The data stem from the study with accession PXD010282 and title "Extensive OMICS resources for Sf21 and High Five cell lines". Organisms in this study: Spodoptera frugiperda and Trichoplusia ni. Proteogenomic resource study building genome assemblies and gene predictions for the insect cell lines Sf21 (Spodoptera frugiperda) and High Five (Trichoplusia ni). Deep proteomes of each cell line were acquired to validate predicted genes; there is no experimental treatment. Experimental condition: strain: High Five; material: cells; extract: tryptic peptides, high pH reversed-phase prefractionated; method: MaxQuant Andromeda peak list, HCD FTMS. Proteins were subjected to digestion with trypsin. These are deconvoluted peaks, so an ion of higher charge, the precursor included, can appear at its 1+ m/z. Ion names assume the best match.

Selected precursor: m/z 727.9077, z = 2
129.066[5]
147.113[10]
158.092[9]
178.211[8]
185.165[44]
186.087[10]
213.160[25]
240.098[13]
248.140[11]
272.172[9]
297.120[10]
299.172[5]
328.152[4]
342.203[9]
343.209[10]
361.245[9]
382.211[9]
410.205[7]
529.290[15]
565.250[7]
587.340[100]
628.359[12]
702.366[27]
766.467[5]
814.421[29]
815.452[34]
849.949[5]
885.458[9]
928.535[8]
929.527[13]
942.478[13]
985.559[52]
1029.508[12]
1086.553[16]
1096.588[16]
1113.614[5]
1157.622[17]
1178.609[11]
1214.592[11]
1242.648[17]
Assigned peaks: 147.113 [y1]; 158.092 [int QG-CO]; 185.165 [a2]; 186.087 [int QG]; 213.160 [b2]; 299.172 [int QGL]; 328.152 [int PET]; 342.203 [b3]; 361.245 [y3]; 587.340 [y5]; 702.366 [y6]; 815.452 [y7]; 928.535 [y8]; 985.559 [y9]; 1096.588 [y10-NH3]; 1113.614 [y10]; 1242.648 [y11]
Peptide call: LVEQGLLDPETLK (very high)
Modifications: none
Elemental formula: C65H111N15O22
Monoisotopic mass: 1453.8028 Da
Error: -1.3 ppm
Explained intensity: 60%
Backbone bonds with an ion: 9 of 12
Measured neutral mass: 1453.801 Da
Residues whose order the peaks leave open: L1-V2, P9-E10, T11-L12